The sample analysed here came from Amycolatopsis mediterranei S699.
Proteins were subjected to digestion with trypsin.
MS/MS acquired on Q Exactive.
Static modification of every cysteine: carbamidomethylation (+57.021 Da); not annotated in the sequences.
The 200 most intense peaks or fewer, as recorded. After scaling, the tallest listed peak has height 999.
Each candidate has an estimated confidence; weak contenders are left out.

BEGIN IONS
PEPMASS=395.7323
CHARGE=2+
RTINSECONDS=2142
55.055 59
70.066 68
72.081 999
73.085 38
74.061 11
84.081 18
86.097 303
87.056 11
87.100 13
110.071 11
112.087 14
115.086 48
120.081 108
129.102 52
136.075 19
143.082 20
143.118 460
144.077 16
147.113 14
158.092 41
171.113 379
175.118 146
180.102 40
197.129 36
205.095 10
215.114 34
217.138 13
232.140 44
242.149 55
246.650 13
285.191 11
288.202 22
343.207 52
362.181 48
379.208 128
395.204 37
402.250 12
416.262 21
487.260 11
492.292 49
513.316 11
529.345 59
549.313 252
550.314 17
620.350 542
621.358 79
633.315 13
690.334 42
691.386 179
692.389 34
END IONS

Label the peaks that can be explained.
y1 +R (175.118), y2 +G (232.140), y3 +F (379.208), y4 +L (492.292), y4++ (246.650), y5 +G (549.313), y6 +A (620.350), y7 +A (691.386), b2 +VA (171.113), b3 +A (242.149), y1-NH3 (158.092), y2-NH3 (215.114), y3-NH3 (362.181), a2 (143.118), int AA-CO (115.086), int AA (143.082), int FG (205.095), Imm-V (72.081), Imm-L/I (86.097), Imm-R-NH3 (112.087), Imm-F (120.081), Imm-V isotope (73.085), Imm-L/I isotope (87.100), y5 isotope (550.314), y6 isotope (621.358), y7 isotope (692.389)

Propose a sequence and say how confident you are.
1. VAAGLFGR (firm, 99%)